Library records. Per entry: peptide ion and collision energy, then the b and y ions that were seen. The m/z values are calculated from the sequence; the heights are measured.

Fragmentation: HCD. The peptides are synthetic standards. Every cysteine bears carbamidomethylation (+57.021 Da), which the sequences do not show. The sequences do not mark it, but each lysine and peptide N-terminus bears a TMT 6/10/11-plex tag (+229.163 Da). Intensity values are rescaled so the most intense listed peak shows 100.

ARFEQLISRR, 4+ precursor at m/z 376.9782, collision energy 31
- mz 431.24 intens 100 <b5++>
- mz 175.12 intens 52 <y1+>
- mz 367.21 intens 40 <b4++>
- mz 487.78 intens 38 <b6++>
- mz 451.26 intens 27 <y7++>
- mz 386.74 intens 25 <y6++>
- mz 524.80 intens 22 <y8++>
- mz 418.25 intens 20 <y3+>
- mz 444.26 intens 18 <b9+++>
- mz 229.16 intens 12 <b2++>
- mz 301.21 intens 10 <b1+>
- mz 322.71 intens 10 <y5++>
- mz 402.24 intens 10 <y9+++>
- mz 544.33 intens 10 <b7++>
- mz 861.48 intens 10 <b5+>
- mz 531.34 intens 8 <y4+>
- mz 587.84 intens 8 <b8++>
- mz 209.63 intens 5 <y3++>
- mz 266.17 intens 5 <y4++>
- mz 733.42 intens 5 <b4+>
- mz 331.22 intens 2 <y2+>
- mz 974.56 intens 2 <b6+>

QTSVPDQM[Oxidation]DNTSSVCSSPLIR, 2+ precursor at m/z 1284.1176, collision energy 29
- mz 645.38 intens 100 <b4+>
- mz 857.46 intens 47 <b6+>
- mz 546.31 intens 40 <b3+>
- mz 1320.66 intens 40 <y12+>
- mz 1922.86 intens 33 <y17+>
- mz 358.23 intens 27 <b1+>
- mz 175.12 intens 13 <y1+>
- mz 459.28 intens 13 <b2+>
- mz 585.37 intens 13 <y5+>
- mz 832.43 intens 13 <y7+>
- mz 1247.58 intens 13 <b9+>
- mz 1710.78 intens 13 <y15+>
- mz 498.34 intens 7 <y4+>
- mz 961.93 intens 7 <y17++>
- mz 1018.53 intens 7 <y9+>
- mz 1105.57 intens 7 <y10+>
- mz 1206.61 intens 7 <y11+>

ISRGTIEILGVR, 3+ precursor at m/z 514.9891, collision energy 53
- mz 175.12 intens 100 <y1+>
- mz 493.80 intens 56 <b7++>
- mz 343.25 intens 40 <b1+>
- mz 444.29 intens 26 <y4+>
- mz 331.21 intens 24 <y3+>
- mz 557.38 intens 22 <y5+>
- mz 430.29 intens 20 <b2+>
- mz 686.42 intens 16 <y6+>
- mz 372.73 intens 13 <b5++>
- mz 293.70 intens 10 <b3++>
- mz 986.58 intens 9 <b7+>
- mz 957.57 intens 7 <y9+>
- mz 274.19 intens 6 <y2+>
- mz 799.50 intens 6 <y7+>
- mz 550.34 intens 4 <b8++>
- mz 744.46 intens 4 <b5+>
- mz 479.29 intens 3 <y9++>
- mz 322.21 intens 2 <b4++>

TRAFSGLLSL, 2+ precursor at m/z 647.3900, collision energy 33
- mz 538.33 intens 100 <b8++>
- mz 581.84 intens 78 <b9++>
- mz 481.78 intens 52 <b7++>
- mz 219.13 intens 42 <y2+>
- mz 962.56 intens 22 <b7+>
- mz 482.28 intens 17 <y9++>
- mz 1075.65 intens 17 <b8+>
- mz 132.10 intens 8 <y1+>
- mz 425.24 intens 8 <b6++>
- mz 963.56 intens 7 <y9+>
- mz 849.48 intens 5 <b6+>
- mz 332.22 intens 4 <y3+>
- mz 396.73 intens 2 <b5++>
- mz 487.32 intens 2 <b2+>
- mz 1162.68 intens 2 <b9+>
- mz 705.42 intens 1 <b4+>
- mz 792.46 intens 1 <b5+>

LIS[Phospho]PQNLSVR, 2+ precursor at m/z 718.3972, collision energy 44
- mz 343.25 intens 100 <b1+>
- mz 175.12 intens 77 <y1+>
- mz 813.46 intens 41 <y7+>
- mz 456.34 intens 29 <b2+>
- mz 361.22 intens 13 <y3+>
- mz 588.35 intens 10 <y5+>
- mz 274.19 intens 8 <y2+>
- mz 474.30 intens 8 <y4+>

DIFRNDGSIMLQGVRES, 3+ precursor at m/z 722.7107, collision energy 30
- mz 495.76 intens 100 <b6++>
- mz 689.85 intens 25 <b10++>
- mz 547.28 intens 12 <y5+>
- mz 746.40 intens 12 <b11++>
- mz 838.93 intens 12 <b13++>
- mz 911.47 intens 12 <y16++>
- mz 1176.60 intens 12 <y11+>

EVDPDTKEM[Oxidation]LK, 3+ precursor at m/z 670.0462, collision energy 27
- mz 718.42 intens 100 <y8++>
- mz 573.31 intens 70 <b3+>
- mz 612.38 intens 62 <y6++>
- mz 785.39 intens 21 <b5+>
- mz 359.21 intens 5 <b1+>
- mz 376.28 intens 4 <y1+>
- mz 622.35 intens 4 <b7++>
- mz 458.28 intens 3 <b2+>
- mz 775.93 intens 3 <y9++>
- mz 825.46 intens 3 <y10++>
- mz 489.36 intens 2 <y2+>
- mz 636.40 intens 2 <y3+>
- mz 816.93 intens 2 <b10++>
- mz 561.85 intens 1 <y5++>
- mz 760.39 intens 1 <b9++>
- mz 765.44 intens 1 <y4+>

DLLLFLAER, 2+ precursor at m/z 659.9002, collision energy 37
- mz 684.45 intens 100 <b4+>
- mz 175.12 intens 93 <y1+>
- mz 831.52 intens 88 <b5+>
- mz 571.37 intens 62 <b3+>
- mz 345.20 intens 58 <b1+>
- mz 974.60 intens 52 <y8+>
- mz 458.28 intens 37 <b2+>
- mz 944.60 intens 31 <b6+>
- mz 748.44 intens 25 <y6+>
- mz 861.52 intens 25 <y7+>
- mz 635.35 intens 18 <y5+>
- mz 1015.64 intens 17 <b7+>
- mz 1144.68 intens 14 <b8+>
- mz 375.20 intens 8 <y3+>
- mz 488.28 intens 8 <y4+>
- mz 304.16 intens 6 <y2+>